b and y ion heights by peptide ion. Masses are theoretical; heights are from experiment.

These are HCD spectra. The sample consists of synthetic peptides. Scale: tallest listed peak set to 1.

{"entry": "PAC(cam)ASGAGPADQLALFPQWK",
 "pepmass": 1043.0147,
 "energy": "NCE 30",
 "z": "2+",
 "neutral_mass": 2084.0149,
 "data": [[147.113,0.02,"y1"],[169.097,0.04,"b2"],[329.128,0.26,"b3"],[333.192,0.19,"y2"],[400.165,0.14,"b4"],[461.251,0.03,"y3"],[487.197,0.08,"b5"],[544.218,0.06,"b6"],[558.303,1.00,"y4"],[615.255,0.13,"b7"],[672.277,0.07,"b8"],[705.372,0.30,"y5"],[707.380,0.02,"y12++"],[818.456,0.14,"y6"],[840.367,0.03,"b10"],[843.436,0.02,"y16++"],[889.493,0.15,"y7"],[955.394,0.07,"b11"],[958.970,0.02,"y18++"],[1002.577,0.05,"y8"],[1083.452,0.03,"b12"],[1130.636,0.06,"y9"],[1196.536,0.04,"b13"],[1245.663,0.06,"y10"],[1267.574,0.08,"b14"],[1380.658,0.08,"b15"],[1413.753,0.16,"y12"],[1470.774,0.30,"y13"],[1527.726,0.08,"b16"],[1541.811,0.07,"y14"],[1598.833,0.10,"y15"],[1685.865,0.08,"y16"],[1756.902,0.03,"y17"]]}

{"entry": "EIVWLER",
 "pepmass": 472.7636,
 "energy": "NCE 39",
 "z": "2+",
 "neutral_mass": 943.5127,
 "data": [[175.119,0.53,"y1"],[243.134,0.24,"b2"],[302.166,0.01,"y4++"],[304.162,0.21,"y2"],[417.246,0.66,"y3"],[528.282,0.01,"b4"],[603.325,1.00,"y4"],[702.393,0.63,"y5"],[815.477,0.02,"y6"]]}

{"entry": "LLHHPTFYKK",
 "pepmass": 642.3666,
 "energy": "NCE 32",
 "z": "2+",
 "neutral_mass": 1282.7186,
 "data": [[147.113,0.60,"y1"],[275.208,0.15,"y2"],[364.234,0.59,"b3"],[460.753,0.09,"y7++"],[501.293,0.29,"b4"],[529.283,0.42,"y8++"],[783.440,1.00,"y6"],[920.499,0.35,"y7"],[1009.525,0.09,"b8"],[1057.558,0.12,"y8"]]}

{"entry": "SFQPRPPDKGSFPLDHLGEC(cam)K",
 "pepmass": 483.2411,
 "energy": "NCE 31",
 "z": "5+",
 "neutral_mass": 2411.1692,
 "data": [[147.113,0.24,"y1"],[235.108,0.40,"b2"],[307.143,0.60,"y2"],[356.843,0.10,"y9+++"],[363.166,0.07,"b3"],[372.179,0.37,"y6++"],[429.692,0.10,"y7++"],[486.234,0.07,"y8++"],[493.208,0.87,"y4"],[496.582,0.04,"y13+++"],[518.940,0.12,"b14+++"],[527.277,0.07,"b9++"],[534.761,1.00,"y9++"],[599.626,0.14,"y16+++"],[606.292,0.53,"y5"],[608.295,0.24,"y10++"],[616.320,0.05,"b5"],[680.322,0.26,"y12++"],[684.011,0.53,"y18+++"],[721.365,0.07,"b13++"],[743.350,0.22,"y6"],[835.420,0.08,"b15++"],[858.377,0.26,"y7"],[971.461,0.11,"y8"],[1053.524,0.04,"b19++"],[1068.514,0.29,"y9"]]}

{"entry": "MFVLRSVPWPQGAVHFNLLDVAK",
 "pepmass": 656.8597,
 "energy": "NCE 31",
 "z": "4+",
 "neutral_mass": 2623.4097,
 "data": [[147.113,0.09,"y1"],[218.150,0.08,"y2"],[279.116,0.11,"b2"],[317.218,0.11,"y3"],[378.185,0.03,"b3"],[417.239,0.07,"b7++"],[432.245,0.03,"y4"],[465.765,0.13,"b8++"],[503.612,0.31,"y14+++"],[528.795,0.05,"y9++"],[597.990,0.07,"y16+++"],[642.359,0.17,"y12++"],[647.370,0.04,"b5"],[706.388,0.08,"y13++"],[734.402,0.09,"b6"],[735.390,0.07,"b13++"],[754.915,1.00,"y14++"],[772.456,0.05,"y7"],[782.774,0.17,"y21+++"],[831.797,0.10,"y22+++"],[833.470,0.39,"b7"],[847.954,0.05,"y15++"],[896.481,0.07,"y16++"],[919.525,0.07,"y8"],[1056.584,0.09,"y9"],[1116.602,0.17,"b9"],[1155.652,0.03,"y10"],[1283.711,0.04,"y12"],[1508.822,0.02,"y14"]]}

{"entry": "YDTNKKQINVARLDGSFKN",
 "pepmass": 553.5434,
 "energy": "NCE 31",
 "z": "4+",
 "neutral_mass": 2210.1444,
 "data": [[133.061,0.14,"y1"],[261.156,0.04,"y2"],[279.098,0.15,"b2"],[375.693,0.01,"b6++"],[380.145,0.01,"b3"],[408.224,0.01,"y3"],[439.722,0.03,"b7++"],[468.749,0.01,"y8++"],[477.928,0.01,"b12+++"],[494.188,0.01,"b4"],[495.256,0.01,"y4"],[496.264,0.03,"b8++"],[504.267,0.04,"y9++"],[530.630,0.02,"y14+++"],[552.278,0.04,"y5"],[553.801,1.00,"y10++"],[553.965,0.04,"b14+++"],[572.972,0.01,"b15+++"],[573.328,0.03,"y15+++"],[601.983,0.03,"b16+++"],[602.820,0.03,"b10++"],[610.823,0.10,"y11++"],[611.343,0.09,"y16+++"],[622.283,0.01,"b5"],[645.025,0.21,"y17+++"],[651.006,0.03,"b17+++"],[667.365,0.04,"y12++"],[683.368,0.21,"y18+++"],[693.704,0.02,"b18+++"],[716.389,0.01,"b12++"],[731.394,0.02,"y13++"],[750.378,0.02,"b6"],[795.442,0.02,"y14++"],[859.489,0.01,"y15++"],[878.437,0.01,"b7"],[902.471,0.06,"b16++"],[976.005,0.03,"b17++"]]}

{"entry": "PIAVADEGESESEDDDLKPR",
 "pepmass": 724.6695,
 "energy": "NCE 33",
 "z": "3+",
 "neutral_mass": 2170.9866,
 "data": [[175.119,0.13,"y1"],[211.144,0.77,"b2"],[257.179,0.06,"y4++"],[272.172,1.00,"y2"],[282.181,0.96,"b3"],[314.692,0.03,"y5++"],[372.206,0.05,"y6++"],[381.250,0.27,"b4"],[400.267,0.37,"y3"],[429.719,0.07,"y7++"],[452.287,0.11,"b5"],[494.241,0.04,"y8++"],[513.351,0.43,"y4"],[537.757,0.12,"y9++"],[567.314,0.15,"b6"],[602.278,0.03,"y10++"],[628.378,0.27,"y5"],[645.794,0.14,"y11++"],[696.356,0.11,"b7"],[710.315,0.04,"y12++"],[738.826,0.20,"y13++"],[743.405,0.30,"y6"],[753.378,0.08,"b8"],[803.347,0.15,"y14++"],[858.432,0.43,"y7"],[860.861,0.17,"y15++"],[882.420,0.12,"b9"],[896.379,0.29,"y16++"],[945.914,0.13,"y17++"],[969.452,0.09,"b10"],[981.432,0.31,"y18++"],[987.474,0.28,"y8"],[1037.974,0.03,"y19++"],[1074.506,0.56,"y9"],[1185.527,0.06,"b12"],[1203.549,0.23,"y10"],[1290.581,0.39,"y11"],[1419.623,0.07,"y12"],[1476.645,0.17,"y13"],[1605.688,0.04,"y14"],[1720.714,0.03,"y15"]]}

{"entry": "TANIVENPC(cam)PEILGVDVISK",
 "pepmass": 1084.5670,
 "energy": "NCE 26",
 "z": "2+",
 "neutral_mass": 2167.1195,
 "data": [[147.113,0.02,"y1"],[234.145,0.09,"y2"],[287.135,0.23,"b3"],[347.229,0.08,"y3"],[400.219,0.30,"b4"],[446.297,0.03,"y4"],[499.287,0.16,"b5"],[561.324,0.14,"y5"],[628.330,0.13,"b6"],[660.393,0.03,"y6"],[713.884,0.09,"y13++"],[717.414,0.15,"y7"],[742.373,0.14,"b7"],[770.906,0.03,"y14++"],[830.498,0.13,"y8"],[943.582,0.02,"y9"],[999.456,0.03,"b9"],[1169.678,0.27,"y11"],[1329.708,0.07,"y12"],[1426.761,1.00,"y13"],[1540.804,0.27,"y14"],[1607.810,0.02,"b15"],[1669.847,0.28,"y15"],[1768.915,0.13,"y16"]]}

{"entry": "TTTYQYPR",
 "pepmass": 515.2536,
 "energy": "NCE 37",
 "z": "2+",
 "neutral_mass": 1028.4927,
 "data": [[203.103,0.19,"b2"],[272.172,0.30,"y2"],[282.150,0.01,"y4++"],[363.682,0.03,"y5++"],[435.235,0.35,"y3"],[467.214,0.01,"b4"],[563.294,0.59,"y4"],[726.357,0.65,"y5"],[827.405,1.00,"y6"],[928.452,0.08,"y7"]]}

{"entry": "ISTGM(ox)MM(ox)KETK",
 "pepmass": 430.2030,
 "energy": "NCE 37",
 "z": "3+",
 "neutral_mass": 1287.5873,
 "data": [[147.113,0.70,"y1"],[201.123,0.22,"b2"],[248.160,1.00,"y2"],[359.193,0.35,"b4"],[377.203,0.22,"y3"],[494.219,0.14,"y8++"],[505.298,0.24,"y4"],[506.228,0.09,"b5"],[652.333,0.21,"y5"],[783.374,0.28,"y6"],[987.431,0.09,"y8"]]}

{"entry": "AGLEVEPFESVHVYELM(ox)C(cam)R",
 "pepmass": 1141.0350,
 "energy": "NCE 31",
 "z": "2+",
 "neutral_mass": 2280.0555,
 "data": [[175.119,0.19,"y1"],[242.150,0.44,"b3"],[335.150,0.12,"y2"],[371.193,1.00,"b4"],[470.261,0.40,"b5"],[595.269,0.22,"y4"],[599.304,0.27,"b6"],[719.826,0.06,"y11++"],[724.312,0.23,"y5"],[841.887,0.98,"y13++"],[843.425,0.07,"b8"],[887.375,0.59,"y6"],[906.408,0.18,"y14++"],[955.942,0.09,"y15++"],[972.467,0.06,"b9"],[986.443,0.39,"y7"],[1020.464,0.08,"y16++"],[1059.499,0.62,"b10"],[1123.502,0.69,"y8"],[1158.568,0.12,"b11"],[1222.571,0.07,"y9"],[1295.627,0.19,"b12"],[1309.603,0.26,"y10"],[1394.695,0.12,"b13"],[1438.645,0.10,"y11"],[1585.714,0.07,"y12"],[1682.766,0.77,"y13"],[1811.809,0.16,"y14"]]}